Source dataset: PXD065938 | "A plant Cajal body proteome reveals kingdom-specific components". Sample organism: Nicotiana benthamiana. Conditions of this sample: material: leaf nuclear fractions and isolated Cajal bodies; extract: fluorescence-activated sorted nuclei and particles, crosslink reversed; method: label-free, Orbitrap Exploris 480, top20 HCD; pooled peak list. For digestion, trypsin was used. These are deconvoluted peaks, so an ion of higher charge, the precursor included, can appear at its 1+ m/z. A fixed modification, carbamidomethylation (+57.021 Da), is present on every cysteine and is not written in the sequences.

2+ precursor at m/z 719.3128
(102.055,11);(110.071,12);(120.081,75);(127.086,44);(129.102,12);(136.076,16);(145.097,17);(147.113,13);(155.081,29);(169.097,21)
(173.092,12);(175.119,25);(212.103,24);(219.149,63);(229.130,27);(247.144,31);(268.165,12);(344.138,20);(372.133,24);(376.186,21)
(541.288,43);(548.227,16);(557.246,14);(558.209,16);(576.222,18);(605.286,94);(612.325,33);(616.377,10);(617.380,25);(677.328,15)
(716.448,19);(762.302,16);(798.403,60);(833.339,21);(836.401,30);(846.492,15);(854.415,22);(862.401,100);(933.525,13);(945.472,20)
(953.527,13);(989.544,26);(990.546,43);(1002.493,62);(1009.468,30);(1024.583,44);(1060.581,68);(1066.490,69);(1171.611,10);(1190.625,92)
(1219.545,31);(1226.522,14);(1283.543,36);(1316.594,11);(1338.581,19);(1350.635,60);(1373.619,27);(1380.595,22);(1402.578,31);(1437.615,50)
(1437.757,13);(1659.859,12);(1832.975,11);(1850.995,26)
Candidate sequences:
1. GPGCGFWAPM(ox)WR (98%)
Modifications: oxidation on M10
Calculated monoisotopic mass: 1436.6118 Da
Error: -0.5 ppm
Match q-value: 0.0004
Stretches of unproven order: P9-W11
Annotated peaks:
mz,ion
175.119,y1
605.286,y4
862.401,y6
1009.468,y7
1066.490,y8
1226.522,y9
1283.543,y10
1380.595,y11
155.081,b2
212.103,b3
372.133,b4
576.222,b6
762.302,b7
833.339,b8
541.288,y4-CH4SO
612.325,y5-CH4SO
798.403,y6-CH4SO
945.472,y7-CH4SO
1002.493,y8-CH4SO
1219.545,y10-CH4SO
1316.594,y11-CH4SO
558.209,b6-H2O
127.086,a2
344.138,a4
548.227,a6
1437.615,precursor
120.081,immonium F